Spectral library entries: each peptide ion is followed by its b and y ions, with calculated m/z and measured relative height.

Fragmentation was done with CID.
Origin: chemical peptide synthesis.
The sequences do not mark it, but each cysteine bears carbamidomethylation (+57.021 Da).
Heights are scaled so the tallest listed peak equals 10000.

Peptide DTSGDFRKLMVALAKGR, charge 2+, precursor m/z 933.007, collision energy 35
695.429 | 10000 y12++
875.493 | 8823 y16++
845.503 | 721 y8
845.951 | 721 b16++
779.332 | 277 b7
615.394 | 261 y6
714.462 | 251 y7
824.969 | 229 y15++
621.895 | 199 y11++
752.943 | 150 y13++
817.440 | 144 b15++
544.357 | 139 y5
431.272 | 104 y4
907.427 | 102 b8
781.453 | 76 y14++
360.235 | 51 y3
717.874 | 39 b13++
304.114 | 38 b3
661.332 | 32 b12++
623.231 | 27 b6
454.217 | 25 b8++
476.162 | 22 b5
576.279 | 16 b10++
361.135 | 12 b4
423.255 | 9 y8++

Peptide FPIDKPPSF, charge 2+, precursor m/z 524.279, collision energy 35
441.740 | 10000 b8++
245.128 | 7720 b2
450.745 | 6797 y8++
882.472 | 6611 b8
166.086 | 3809 y1
803.430 | 2800 y7
690.346 | 1781 y6
253.118 | 1453 y2
473.239 | 961 b4
447.224 | 900 y4
795.440 | 804 b7
398.224 | 754 b7++
358.213 | 660 b3
575.319 | 482 y5
402.219 | 415 y7++
900.483 | 265 y8
698.387 | 204 b6
350.171 | 192 y3
345.676 | 168 y6++
601.334 | 158 b5
301.171 | 108 b5++
288.163 | 105 y5++
349.697 | 96 b6++

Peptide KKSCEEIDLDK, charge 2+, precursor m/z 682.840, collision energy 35
1108.483 | 10000 y9
990.456 | 7285 b8
609.787 | 6064 b10++
1218.567 | 5425 b10
875.429 | 4907 b7
375.224 | 4460 y3
1103.540 | 2964 b9
1236.578 | 2455 y10
490.251 | 2076 y4
603.335 | 1760 y5
1021.451 | 1664 y8
762.345 | 1600 b6
262.140 | 1462 y2
633.302 | 1270 b5
732.377 | 1175 y6
257.197 | 1089 b2
495.732 | 750 b8++
861.420 | 736 y7
344.229 | 630 b3
552.274 | 408 b9++
504.260 | 236 b4
438.218 | 221 b7++
554.745 | 215 y9++
511.229 | 115 y8++
381.676 | 73 b6++
317.155 | 65 b5++
431.214 | 26 y7++
302.171 | 21 y5++

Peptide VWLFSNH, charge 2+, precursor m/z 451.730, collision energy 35
617.304 | 10000 y5
286.155 | 5713 b2
504.220 | 3369 y4
399.239 | 1603 b3
357.152 | 604 y3
402.195 | 487 y6++
803.383 | 317 y6
546.307 | 274 b4
270.120 | 107 y2
309.156 | 63 y5++
156.077 | 46 y1
633.340 | 28 b5
747.382 | 18 b6

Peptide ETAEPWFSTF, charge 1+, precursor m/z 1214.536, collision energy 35
784.366 | 10000 y6
861.378 | 3652 b7
1049.457 | 2803 b9
948.410 | 2120 b8
714.309 | 1232 b6
431.177 | 1063 b4
913.409 | 760 y7
984.446 | 478 y8
501.234 | 167 y4
687.314 | 79 y5
528.230 | 41 b5
1085.494 | 29 y9
354.166 | 9 y3

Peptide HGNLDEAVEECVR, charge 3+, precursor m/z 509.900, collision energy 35
692.303 | 10000 y5
418.698 | 7949 b8++
737.321 | 6934 b7
563.261 | 4722 y4
369.164 | 4514 b7++
677.291 | 4377 b12++
483.220 | 3110 b9++
396.189 | 2423 y6++
836.390 | 2422 b8
434.218 | 2137 y3
346.655 | 1992 y5++
547.741 | 1958 b10++
666.284 | 1774 b6
175.119 | 1512 y1
791.372 | 1423 y6
627.756 | 1298 b11++
274.187 | 710 y2
431.708 | 651 y7++
667.306 | 561 y11++
333.646 | 419 b6++
422.215 | 352 b4
537.242 | 343 b5
965.432 | 333 b9
282.134 | 271 y4++
496.229 | 244 y8++
862.409 | 157 y7
217.613 | 137 y3++
269.124 | 127 b5++
309.131 | 87 b3
695.817 | 38 y12++
610.285 | 34 y10++
1094.475 | 30 b10
991.451 | 27 y8
1254.505 | 25 b11
195.088 | 22 b2
155.069 | 5 b3++